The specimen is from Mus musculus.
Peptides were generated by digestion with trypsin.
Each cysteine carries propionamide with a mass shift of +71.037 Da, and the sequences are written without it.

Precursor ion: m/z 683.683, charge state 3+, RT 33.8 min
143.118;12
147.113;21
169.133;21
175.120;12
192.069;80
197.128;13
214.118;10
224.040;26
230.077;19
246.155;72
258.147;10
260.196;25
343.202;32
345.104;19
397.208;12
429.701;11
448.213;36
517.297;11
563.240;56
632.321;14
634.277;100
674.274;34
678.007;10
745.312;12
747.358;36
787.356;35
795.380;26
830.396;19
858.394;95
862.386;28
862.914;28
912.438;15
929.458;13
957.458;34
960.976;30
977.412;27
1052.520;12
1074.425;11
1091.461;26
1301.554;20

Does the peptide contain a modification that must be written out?
No, there is none to report.

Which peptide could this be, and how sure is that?
KPVAELTEEEKYDQELK
Chance of being right: 99%
Other possibilities: none in contention

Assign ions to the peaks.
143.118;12 ?
147.113;21 y1
169.133;21 ?
175.120;12 ?
192.069;80 ?
197.128;13 ?
214.118;10 ?
224.040;26 ?
230.077;19 ?
246.155;72 ?
258.147;10 ?
260.196;25 y2
343.202;32 ?
345.104;19 ?
397.208;12 ?
429.701;11 ?
448.213;36 ?
517.297;11 y4
563.240;56 ?
632.321;14 y5
634.277;100 ?
674.274;34 ?
678.007;10 p-NH3^3
745.312;12 ?
747.358;36 ?
787.356;35 ?
795.380;26 y6
830.396;19 ?
858.394;95 ?
862.386;28 ?
862.914;28 y14^2
912.438;15 y15^2
929.458;13 ?
957.458;34 ?
960.976;30 y16^2
977.412;27 ?
1052.520;12 y8
1074.425;11 ?
1091.461;26 ?
1301.554;20 ?